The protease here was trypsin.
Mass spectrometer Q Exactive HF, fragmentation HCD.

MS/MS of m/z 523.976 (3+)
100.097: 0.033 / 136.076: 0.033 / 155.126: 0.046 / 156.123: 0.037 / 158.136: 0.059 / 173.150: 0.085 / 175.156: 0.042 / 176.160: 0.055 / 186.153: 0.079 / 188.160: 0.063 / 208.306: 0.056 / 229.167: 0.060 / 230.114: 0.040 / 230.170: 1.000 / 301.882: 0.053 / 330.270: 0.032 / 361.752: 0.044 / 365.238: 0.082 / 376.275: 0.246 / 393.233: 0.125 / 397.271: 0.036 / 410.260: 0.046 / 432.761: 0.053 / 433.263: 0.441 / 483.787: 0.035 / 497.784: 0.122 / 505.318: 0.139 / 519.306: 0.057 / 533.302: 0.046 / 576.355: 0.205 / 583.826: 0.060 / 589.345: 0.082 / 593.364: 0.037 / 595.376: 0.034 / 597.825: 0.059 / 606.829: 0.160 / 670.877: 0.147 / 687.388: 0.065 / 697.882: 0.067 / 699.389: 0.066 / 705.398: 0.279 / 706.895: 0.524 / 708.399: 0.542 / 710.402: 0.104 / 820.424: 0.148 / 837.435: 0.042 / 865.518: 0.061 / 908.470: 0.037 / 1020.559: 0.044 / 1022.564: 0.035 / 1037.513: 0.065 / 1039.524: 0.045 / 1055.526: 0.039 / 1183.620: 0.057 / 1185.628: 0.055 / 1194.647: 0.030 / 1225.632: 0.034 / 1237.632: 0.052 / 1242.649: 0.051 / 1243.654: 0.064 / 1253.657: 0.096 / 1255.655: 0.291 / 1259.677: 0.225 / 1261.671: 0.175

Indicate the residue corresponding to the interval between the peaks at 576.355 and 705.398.
It works out to 129.043, which fits glutamate (E) (residue mass 129.043).

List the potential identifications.
(tmt)-YK(tmt)DEAEK(tmt)
Confidence in the match: 99%
Alternatives: none

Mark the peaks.
376.28 y1 +K(tmt), 505.32 y2 +E, 576.36 y3 +A, 705.40 y4 +E, 820.42 y5 +D, 589.35 y6²⁺ +K(tmt), 393.23 b1 +(tmt)-Y, 865.52 b3 +K(tmt)D, 433.26 b3²⁺, 497.78 b4²⁺ +E, 533.30 b5²⁺ +A, 1194.65 b6 +E, 597.83 b6²⁺, 687.39 y4-H2O, 365.24 a1, 136.08 Y immonium, 230.17 tag ion

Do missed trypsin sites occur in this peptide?
1, located after K2.